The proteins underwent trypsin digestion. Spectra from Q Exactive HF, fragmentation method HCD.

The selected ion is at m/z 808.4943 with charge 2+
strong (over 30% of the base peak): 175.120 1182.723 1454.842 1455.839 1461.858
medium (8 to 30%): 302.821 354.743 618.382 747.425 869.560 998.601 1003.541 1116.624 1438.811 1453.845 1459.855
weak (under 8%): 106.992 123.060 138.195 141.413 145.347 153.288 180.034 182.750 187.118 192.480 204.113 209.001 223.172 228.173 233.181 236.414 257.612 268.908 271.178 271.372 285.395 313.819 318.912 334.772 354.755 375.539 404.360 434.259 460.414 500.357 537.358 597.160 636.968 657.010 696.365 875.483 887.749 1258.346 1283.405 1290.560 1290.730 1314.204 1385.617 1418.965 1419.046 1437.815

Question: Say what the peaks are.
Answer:
m/z 175.120: y1 +R
m/z 500.357: y4 +LVL
m/z 869.560: y7 +QQI
m/z 998.601: y8 +E
m/z 1182.723: y10 +AL
m/z 434.259: b1 +[+304.2071]-E
m/z 618.382: b3 +AL
m/z 747.425: b4 +E
m/z 875.483: b5 +Q
m/z 1003.541: b6 +Q
m/z 1116.624: b7 +I
m/z 271.178: y2-NH3

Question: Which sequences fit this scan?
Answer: [+304.2071]-EALEQQILVLR (very strong, 99%)

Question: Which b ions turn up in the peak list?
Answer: b1, b3, b4, b5, b6 and b7.

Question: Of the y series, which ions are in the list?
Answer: y1, y4, y7, y8 and y10.

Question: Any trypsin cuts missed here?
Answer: It has none.